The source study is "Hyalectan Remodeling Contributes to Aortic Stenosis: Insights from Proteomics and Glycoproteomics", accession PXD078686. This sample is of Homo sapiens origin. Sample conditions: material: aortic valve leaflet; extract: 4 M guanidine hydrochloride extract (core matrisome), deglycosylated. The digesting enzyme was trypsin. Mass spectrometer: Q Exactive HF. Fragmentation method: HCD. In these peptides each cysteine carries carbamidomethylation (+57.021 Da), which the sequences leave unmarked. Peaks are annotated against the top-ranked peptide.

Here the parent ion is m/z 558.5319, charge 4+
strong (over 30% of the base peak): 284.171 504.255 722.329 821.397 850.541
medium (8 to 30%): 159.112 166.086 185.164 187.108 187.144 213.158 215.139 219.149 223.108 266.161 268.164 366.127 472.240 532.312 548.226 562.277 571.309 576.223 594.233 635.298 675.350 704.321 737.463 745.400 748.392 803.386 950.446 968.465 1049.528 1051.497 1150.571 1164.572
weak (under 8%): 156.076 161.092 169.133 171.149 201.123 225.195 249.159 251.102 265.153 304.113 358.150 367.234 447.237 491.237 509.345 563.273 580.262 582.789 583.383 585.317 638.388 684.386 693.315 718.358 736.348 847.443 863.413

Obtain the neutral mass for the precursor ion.
2230.098 Da, the result of (m/z minus 1.00728) times 4.

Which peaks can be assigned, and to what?
284.171 is y2; 447.237 is y3; 504.255 is y4; 635.298 is y5; 722.329 is y6; 821.397 is y7; 968.465 is y8; 215.139 is b2; 580.262 is b5; 1164.572 is b10; 582.789 is b10²⁺; 266.161 is y2-H2O; 704.321 is y6-H2O; 803.386 is y7-H2O; 950.446 is y8-H2O; 1049.528 is y9-H2O; 187.144 is a2; 159.112 is internal VS-CO; 187.108 is internal VS; 304.113 is internal TSD; 358.150 is internal GYH; 366.127 is internal SDY; 472.240 is internal KEVD

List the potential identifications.
LTSDYLKEVDVFVSMGYHK, high

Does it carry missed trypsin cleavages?
Cleavage was missed after K7, for a total of 1.

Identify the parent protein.
Hyaluronan and proteoglycan link protein 1 (HAPLN1, P10915), residues 84 to 102.